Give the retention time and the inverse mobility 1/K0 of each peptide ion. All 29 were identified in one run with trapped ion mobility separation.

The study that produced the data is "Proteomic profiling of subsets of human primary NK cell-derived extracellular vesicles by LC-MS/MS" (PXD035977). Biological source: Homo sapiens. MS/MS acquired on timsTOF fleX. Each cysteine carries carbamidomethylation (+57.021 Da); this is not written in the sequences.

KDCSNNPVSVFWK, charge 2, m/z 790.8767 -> 1/K0 1.046, RT 26.9 min
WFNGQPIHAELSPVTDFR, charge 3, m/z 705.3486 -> 1/K0 0.885, RT 36.3 min
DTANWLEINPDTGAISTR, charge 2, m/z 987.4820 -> 1/K0 1.172, RT 40.4 min
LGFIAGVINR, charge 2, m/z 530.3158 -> 1/K0 0.896, RT 39.4 min
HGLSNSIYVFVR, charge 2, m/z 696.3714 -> 1/K0 1.033, RT 27.0 min
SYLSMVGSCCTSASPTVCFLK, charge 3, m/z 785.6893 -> 1/K0 1.000, RT 40.1 min
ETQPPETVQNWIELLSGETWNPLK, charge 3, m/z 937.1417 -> 1/K0 1.129, RT 63.0 min
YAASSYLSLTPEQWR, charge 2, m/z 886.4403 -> 1/K0 1.101, RT 37.0 min
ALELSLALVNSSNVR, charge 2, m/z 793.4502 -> 1/K0 1.143, RT 39.7 min
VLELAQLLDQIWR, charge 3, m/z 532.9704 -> 1/K0 0.869, RT 62.2 min
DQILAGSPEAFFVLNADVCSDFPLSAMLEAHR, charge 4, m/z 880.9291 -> 1/K0 1.113, RT 62.4 min
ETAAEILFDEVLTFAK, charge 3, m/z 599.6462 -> 1/K0 0.906, RT 65.0 min
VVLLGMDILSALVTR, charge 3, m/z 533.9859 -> 1/K0 0.869, RT 62.7 min
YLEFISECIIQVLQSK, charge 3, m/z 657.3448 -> 1/K0 0.903, RT 59.8 min
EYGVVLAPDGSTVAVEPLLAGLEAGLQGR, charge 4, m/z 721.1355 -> 1/K0 1.020, RT 60.9 min
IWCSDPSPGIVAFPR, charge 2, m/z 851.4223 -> 1/K0 1.090, RT 36.1 min
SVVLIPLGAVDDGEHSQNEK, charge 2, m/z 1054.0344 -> 1/K0 1.274, RT 32.2 min
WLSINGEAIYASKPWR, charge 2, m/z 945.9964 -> 1/K0 1.245, RT 35.2 min
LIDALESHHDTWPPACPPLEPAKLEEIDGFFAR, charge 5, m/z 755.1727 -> 1/K0 1.045, RT 47.9 min
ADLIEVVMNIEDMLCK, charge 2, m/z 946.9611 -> 1/K0 1.175, RT 65.3 min
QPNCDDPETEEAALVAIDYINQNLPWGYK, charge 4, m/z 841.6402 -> 1/K0 1.004, RT 60.5 min
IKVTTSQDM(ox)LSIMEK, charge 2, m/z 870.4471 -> 1/K0 1.137, RT 21.8 min
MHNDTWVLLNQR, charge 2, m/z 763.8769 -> 1/K0 1.032, RT 23.5 min
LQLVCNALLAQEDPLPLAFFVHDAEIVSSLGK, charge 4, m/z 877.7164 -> 1/K0 1.147, RT 64.1 min
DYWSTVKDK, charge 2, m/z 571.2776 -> 1/K0 0.892, RT 14.2 min
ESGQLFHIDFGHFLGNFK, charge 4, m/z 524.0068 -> 1/K0 0.859, RT 48.5 min
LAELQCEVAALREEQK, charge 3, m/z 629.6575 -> 1/K0 0.931, RT 25.9 min
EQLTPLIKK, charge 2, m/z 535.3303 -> 1/K0 0.864, RT 59.2 min
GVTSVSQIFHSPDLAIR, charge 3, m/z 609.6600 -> 1/K0 0.879, RT 35.3 min